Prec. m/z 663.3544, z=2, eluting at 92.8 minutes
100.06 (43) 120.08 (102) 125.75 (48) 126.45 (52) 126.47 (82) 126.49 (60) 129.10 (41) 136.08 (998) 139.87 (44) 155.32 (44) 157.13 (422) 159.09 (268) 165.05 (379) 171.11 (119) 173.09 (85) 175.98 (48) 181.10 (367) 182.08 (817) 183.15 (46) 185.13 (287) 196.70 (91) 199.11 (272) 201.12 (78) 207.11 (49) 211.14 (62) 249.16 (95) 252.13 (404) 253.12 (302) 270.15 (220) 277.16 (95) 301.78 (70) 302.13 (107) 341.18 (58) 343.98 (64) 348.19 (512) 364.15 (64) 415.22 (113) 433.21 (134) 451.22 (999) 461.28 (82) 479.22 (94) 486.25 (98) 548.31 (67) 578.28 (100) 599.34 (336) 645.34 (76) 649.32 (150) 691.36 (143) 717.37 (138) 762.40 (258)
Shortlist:
  ALYLSDVLPTAY	near certain, 99%
Modifications: none; Chemical formula: C63H96N12O19; Calculated monoisotopic mass: 1324.6915 Da; Mass error: +2.1 ppm; Backbone bonds with an ion: 8 of 11; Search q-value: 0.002; Protein's organism: Sordaria macrospora; Residues the ladder does not order: A1-L2, D6-V7, P9-T10
Fragment annotation:
* 136.08 = imm Y
* 157.13 = a2
* 171.11 = int(PT-CO)
* 173.09 = int(TA)
* 181.10 = int(PT-H2O)
* 182.08 = y1
* 183.15 = int(LP-CO)
* 185.13 = b2
* 199.11 = int(PT)
* 201.12 = int(LS)
* 211.14 = int(LP)
* 249.16 = int(LY-CO)
* 252.13 = int(PTA-H2O)
* 253.12 = y2
* 270.15 = int(PTA)
* 277.16 = int(LY)
* 348.19 = b3
* 415.22 = int(LSDV)
* 433.21 = y4-H2O
* 451.22 = y4
* 461.28 = b4
* 548.31 = b5
* 762.40 = b7

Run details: Sample source (organism): Sordaria macrospora. Sample conditions: strain: R19027 (wild type); genotype: wild type; genome: PRJNA391581; material: mycelium; time: 7 days; medium: BMM liquid medium; method: trypsin digestion, pH 8. Protein cleavage by trypsin.